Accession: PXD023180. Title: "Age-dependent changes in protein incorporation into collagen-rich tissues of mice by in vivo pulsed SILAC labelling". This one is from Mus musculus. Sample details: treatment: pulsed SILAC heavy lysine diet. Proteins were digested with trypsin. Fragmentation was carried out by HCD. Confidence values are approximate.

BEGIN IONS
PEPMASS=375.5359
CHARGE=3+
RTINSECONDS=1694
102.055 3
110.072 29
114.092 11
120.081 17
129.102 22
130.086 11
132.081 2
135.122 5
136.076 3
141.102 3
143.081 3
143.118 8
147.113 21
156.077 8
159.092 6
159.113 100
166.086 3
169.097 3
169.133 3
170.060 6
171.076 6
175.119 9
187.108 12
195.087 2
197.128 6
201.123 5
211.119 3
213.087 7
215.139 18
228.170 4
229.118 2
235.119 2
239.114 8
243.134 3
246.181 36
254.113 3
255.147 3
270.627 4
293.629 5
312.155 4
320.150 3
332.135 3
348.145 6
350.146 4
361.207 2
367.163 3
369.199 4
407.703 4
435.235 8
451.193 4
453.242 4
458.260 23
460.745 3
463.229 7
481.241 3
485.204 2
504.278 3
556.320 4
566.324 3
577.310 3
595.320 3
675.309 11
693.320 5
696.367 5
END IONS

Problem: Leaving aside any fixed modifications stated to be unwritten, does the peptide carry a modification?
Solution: No modification to report.

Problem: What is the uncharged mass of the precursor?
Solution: Neutral mass: 1123.586 Da; formula: (m/z − 1.00728) × 3.

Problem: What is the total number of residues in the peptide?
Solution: Number of residues: 10.

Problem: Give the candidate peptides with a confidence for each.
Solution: SVELTHPDVK
Match confidence: 99%

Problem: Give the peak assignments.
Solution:
147.113,y1
246.181,y2
361.207,y3
458.260,y4
595.320,y5
696.367,y6
187.108,b2
129.102,y1-H2O
130.086,y1-NH3
228.170,y2-H2O
577.310,y5-H2O
460.745,y8-H2O++
169.097,b2-H2O
159.113,a2
197.128,LT-H2O internal
201.123,VE-CO internal
211.119,TH-CO internal
213.087,PD internal
215.139,LT internal
229.118,VE internal
235.119,HP internal
239.114,TH internal
243.134,EL internal
312.155,PDV internal
350.146,HPD internal
451.193,THPD internal
481.241,ELTH internal
102.055,E immonium
110.072,H immonium

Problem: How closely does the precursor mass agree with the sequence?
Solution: Compared with the calculated m/z (375.5364), the error amounts to -1.3 ppm.

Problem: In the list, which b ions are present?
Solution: b2.